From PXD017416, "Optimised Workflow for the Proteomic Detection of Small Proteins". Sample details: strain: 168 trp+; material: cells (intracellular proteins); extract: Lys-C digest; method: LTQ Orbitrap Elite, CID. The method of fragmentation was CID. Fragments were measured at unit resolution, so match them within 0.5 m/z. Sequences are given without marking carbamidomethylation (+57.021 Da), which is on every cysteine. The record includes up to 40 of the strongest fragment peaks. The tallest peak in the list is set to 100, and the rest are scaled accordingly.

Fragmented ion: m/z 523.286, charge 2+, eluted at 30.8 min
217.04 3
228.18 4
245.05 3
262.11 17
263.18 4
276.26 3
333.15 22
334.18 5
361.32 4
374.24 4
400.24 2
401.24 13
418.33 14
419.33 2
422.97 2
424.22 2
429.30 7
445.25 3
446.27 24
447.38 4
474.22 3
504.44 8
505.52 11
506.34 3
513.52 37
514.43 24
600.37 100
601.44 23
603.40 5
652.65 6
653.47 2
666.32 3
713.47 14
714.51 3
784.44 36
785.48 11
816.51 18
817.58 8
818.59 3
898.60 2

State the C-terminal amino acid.
K, lysine.

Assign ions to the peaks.
y5 = 600.37, y6 +I = 713.47, y7 +A = 784.44, y8 +N = 898.60, b3 +FNA = 333.15, b4 +I = 446.27, b2-NH3 = 245.05, b4-NH3 = 429.30, a4 = 418.33, y2 or b2 = 262.11, b4 iso1 = 447.38, y5 iso1 = 601.44, y6 iso1 = 714.51, y7 iso1 = 785.48

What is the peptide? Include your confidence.
FNAIPQIDK, probability 0.99

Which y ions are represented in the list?
y5, y6, y7 and y8.

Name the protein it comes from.
Aspartate-semialdehyde dehydrogenase (asd, Q04797), residues 201 to 209.

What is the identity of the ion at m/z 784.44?
At m/z 784.44 the ion is y7, which denotes the last 7 residues (AIPQIDK), charge 1+.